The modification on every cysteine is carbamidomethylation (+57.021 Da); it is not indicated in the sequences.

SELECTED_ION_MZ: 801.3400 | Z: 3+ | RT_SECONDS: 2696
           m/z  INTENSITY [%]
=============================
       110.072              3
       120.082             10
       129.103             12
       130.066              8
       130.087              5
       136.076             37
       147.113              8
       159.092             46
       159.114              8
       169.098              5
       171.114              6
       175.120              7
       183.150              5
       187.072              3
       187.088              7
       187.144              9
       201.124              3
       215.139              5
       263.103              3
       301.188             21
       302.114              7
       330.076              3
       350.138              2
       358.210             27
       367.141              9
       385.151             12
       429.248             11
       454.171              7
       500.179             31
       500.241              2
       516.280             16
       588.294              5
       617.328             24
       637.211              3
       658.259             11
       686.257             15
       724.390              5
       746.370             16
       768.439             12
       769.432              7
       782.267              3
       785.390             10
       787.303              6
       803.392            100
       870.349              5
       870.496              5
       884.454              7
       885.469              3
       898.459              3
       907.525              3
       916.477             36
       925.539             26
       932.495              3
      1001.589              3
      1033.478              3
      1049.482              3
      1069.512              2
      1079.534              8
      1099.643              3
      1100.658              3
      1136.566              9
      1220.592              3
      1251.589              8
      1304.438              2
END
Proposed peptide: QSWDWTTDMDGYLGETSAGPGK
Est. probability: 90%
PTMs: none
Chemical formula: C104H148N26O38S
Calculated monoisotopic mass: 2401.0169 Da
Share of listed intensity explained: 69%
Species: Homo sapiens
Ion assignments: y1-H2O = 129.103, y1-NH3 = 130.087, imm Y = 136.076, y1 = 147.113, imm W = 159.092, internal LG = 171.114, internal GE = 187.072, y3 = 301.188, internal WD = 302.114, y4 = 358.210, b3-NH3 = 385.151, y5 = 429.248, b4-NH3 = 500.179, y6 = 516.280, y7 = 617.328, b5-NH3 = 686.257, y8 = 746.370, y9-H2O = 785.390, b6-NH3 = 787.303, y9 = 803.392, y10-H2O = 898.459, y10 = 916.477, y11 = 1079.534, y12 = 1136.566, y13 = 1251.589

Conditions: The biological material was derived from Homo sapiens. The digestion used trypsin. Note that fragmentation was by HCD.